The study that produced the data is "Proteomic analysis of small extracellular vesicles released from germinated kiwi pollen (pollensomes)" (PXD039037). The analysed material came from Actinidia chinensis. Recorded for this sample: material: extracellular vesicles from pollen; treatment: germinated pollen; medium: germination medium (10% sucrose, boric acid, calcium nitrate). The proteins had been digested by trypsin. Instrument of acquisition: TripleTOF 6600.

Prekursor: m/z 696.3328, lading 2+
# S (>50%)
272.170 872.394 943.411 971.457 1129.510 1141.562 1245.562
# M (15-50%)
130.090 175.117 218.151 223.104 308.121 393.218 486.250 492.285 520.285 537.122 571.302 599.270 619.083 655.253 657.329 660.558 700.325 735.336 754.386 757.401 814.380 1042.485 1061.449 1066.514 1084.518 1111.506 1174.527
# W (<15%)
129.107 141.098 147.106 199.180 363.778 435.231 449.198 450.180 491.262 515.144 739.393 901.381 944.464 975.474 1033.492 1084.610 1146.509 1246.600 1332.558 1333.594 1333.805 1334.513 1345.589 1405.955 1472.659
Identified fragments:
y2: 218.151
y4: 491.262
y6: 735.336
y7: 872.394
y8: 971.457
y10: 1141.562
b3: 308.121
b5: 520.285
b6: 657.329
b9: 1061.449
b10: 1174.527
b11: 1245.562
y9-18: 1066.514
a2: 223.104
a5: 492.285
Top candidate: SYGLVHEDC[Carbamidomethyl]IAK (0.99)
Mods: carbamidomethylation on C9; Chemical formula: C60H94N16O20S; Calculated monoisotopic mass: 1390.6551 Da; Error: -2.9 ppm; Explained intensity: 38%; Bonds covered: 9 of 11; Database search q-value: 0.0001